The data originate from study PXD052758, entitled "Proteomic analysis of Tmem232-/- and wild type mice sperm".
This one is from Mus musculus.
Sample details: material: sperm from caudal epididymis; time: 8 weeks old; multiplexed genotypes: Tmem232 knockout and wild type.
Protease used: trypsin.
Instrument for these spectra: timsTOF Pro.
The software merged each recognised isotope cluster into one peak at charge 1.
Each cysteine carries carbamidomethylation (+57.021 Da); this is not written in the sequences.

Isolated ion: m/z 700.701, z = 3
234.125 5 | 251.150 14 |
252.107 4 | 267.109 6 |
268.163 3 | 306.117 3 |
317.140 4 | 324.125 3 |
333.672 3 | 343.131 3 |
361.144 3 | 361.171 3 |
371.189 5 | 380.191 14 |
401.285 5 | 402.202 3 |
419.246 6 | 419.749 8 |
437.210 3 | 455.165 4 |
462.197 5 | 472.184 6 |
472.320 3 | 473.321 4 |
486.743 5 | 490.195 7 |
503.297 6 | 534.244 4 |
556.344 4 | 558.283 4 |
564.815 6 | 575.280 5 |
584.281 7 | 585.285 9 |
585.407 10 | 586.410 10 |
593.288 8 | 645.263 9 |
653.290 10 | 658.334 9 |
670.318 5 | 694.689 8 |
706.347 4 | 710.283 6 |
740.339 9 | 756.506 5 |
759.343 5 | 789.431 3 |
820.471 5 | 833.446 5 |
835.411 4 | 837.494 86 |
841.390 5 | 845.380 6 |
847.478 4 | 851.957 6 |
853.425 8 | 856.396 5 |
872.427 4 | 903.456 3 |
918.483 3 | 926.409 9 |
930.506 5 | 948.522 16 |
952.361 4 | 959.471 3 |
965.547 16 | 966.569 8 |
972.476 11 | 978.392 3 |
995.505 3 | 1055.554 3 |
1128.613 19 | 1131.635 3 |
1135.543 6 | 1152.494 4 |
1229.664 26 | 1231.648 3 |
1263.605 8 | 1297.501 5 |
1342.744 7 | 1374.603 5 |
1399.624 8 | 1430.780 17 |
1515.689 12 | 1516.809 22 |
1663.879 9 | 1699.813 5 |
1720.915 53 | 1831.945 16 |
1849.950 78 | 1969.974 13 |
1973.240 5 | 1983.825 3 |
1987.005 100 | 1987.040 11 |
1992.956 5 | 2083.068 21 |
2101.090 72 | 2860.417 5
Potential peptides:
  LHEGFSSITYQHDLALLR	99%
Modified residues: none
Chemical formula: C95H146N26O28
Monoisotopic mass: 2099.0800 Da
Intensity explained: 60%
Taxon: Mus musculus
Residues whose order the peaks leave open: H12-D13, L16-R18
Explained peaks: 401.285 y3 | 472.320 y4 | 585.407 y5 | 837.494 y7 | 419.246 y7++ | 965.547 y8 | 1128.613 y9 | 564.815 y9++ | 1229.664 y10 | 1342.744 y11 | 1516.809 y13 | 1663.879 y14 | 1720.915 y15 | 1849.950 y16 | 1987.005 y17 | 251.150 b2 | 380.191 b3 | 437.210 b4 | 584.281 b5 | 972.476 b9 | 486.743 b9++ | 1135.543 b10 | 1263.605 b11 | 1515.689 b13 | 1699.813 b15 | 820.471 y7-NH3 | 948.522 y8-NH3 | 851.957 y15-H2O++ | 1831.945 y16-H2O | 1969.974 y17-NH3 | 740.339 b7-H2O | 853.425 b8-H2O | 841.390 b15-H2O++ | 694.689 parent-H2O+++ | 267.109 internal HE